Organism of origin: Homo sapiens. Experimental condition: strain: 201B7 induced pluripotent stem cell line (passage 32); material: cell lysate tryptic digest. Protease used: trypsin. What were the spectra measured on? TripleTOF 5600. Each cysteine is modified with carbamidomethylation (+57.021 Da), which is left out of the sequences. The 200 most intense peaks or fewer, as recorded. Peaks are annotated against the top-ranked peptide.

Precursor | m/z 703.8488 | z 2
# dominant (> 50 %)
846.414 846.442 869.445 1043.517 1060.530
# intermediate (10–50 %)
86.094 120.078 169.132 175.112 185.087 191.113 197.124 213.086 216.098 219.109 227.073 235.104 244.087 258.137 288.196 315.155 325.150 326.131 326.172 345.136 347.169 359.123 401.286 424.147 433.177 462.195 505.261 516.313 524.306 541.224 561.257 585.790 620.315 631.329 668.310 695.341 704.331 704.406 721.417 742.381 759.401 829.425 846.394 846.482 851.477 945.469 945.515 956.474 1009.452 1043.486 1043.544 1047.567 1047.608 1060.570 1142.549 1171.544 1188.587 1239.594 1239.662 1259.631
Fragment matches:
401.286	y3
516.313	y4
631.329	y5
759.401	y6
846.442	y7
945.515	y8
1060.530	y9
1188.587	y10
1259.631	y11
219.109	b2
347.169	b3
462.195	b4
561.257	b5
742.381	y6-NH3
1043.486	y9-NH3
1171.544	y10-NH3
585.790	y10-H2O^2+
695.341	parent-NH3^2+
86.094	imm L/I
120.078	imm F
Rank 1: FAQDVSQDDLIR
Probability: 0.99
Mass error: -0.5 ppm
Bonds covered: 9 of 11
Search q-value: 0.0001
Source protein: Vacuolar-sorting protein SNF8 (SNF8, Q96H20)
Protein's organism: Homo sapiens
Precursor neutral mass: 1405.683 Da